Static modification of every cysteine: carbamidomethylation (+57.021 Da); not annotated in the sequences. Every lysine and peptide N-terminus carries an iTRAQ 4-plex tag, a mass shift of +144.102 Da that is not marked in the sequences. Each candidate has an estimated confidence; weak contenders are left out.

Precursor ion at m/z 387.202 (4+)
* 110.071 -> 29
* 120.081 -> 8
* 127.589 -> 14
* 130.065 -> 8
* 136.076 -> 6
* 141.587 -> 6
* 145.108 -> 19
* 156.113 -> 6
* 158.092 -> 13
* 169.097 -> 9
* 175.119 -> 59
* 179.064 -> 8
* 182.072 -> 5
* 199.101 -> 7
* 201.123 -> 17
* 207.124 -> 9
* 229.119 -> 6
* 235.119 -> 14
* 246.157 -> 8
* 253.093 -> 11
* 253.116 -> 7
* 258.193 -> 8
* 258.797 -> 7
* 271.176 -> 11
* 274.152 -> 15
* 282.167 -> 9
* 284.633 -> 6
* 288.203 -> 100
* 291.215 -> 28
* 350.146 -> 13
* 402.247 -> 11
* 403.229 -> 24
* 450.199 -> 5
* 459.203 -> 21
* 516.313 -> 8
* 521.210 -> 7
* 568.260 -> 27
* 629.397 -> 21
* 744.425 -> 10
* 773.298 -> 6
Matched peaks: H immonium at 110.071; b1²⁺ at 141.587; intact tag at 145.108; y1-NH3 at 158.092; y1 at 175.119; b2²⁺ at 199.101; int. DL-CO at 201.123; int. PH-CO at 207.124; int. DL at 229.119; int. PH at 235.119; int. HD at 253.093; y2-NH3 at 271.176; b1 at 282.167; b4²⁺ at 284.633; y2 at 288.203; int. PHD at 350.146; y3 at 403.229; b7-H2O²⁺ at 450.199; b7²⁺ at 459.203; y4 at 516.313; b4 at 568.260; y5 at 629.397; y6 at 744.425
Hits:
#1 HN[Deamidated]GNPHDLLDIR (0.95)
Modifications: deamidation on N2 | Chemical formula: C63[13C]3H104N21[15N]O21 | Calculated mass: 1544.7817 Da | Share of listed intensity explained: 74% | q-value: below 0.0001 | Precursor neutral mass: 1544.779 Da | Order taken from the database: G3-N4, P5-H6

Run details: The biological source of the sample is Mus musculus. Experimental condition: material: sperm; itraq mix: Cmtm4 knockout and wild type. The peptides result from digestion with trypsin. Which instrument? Q Exactive.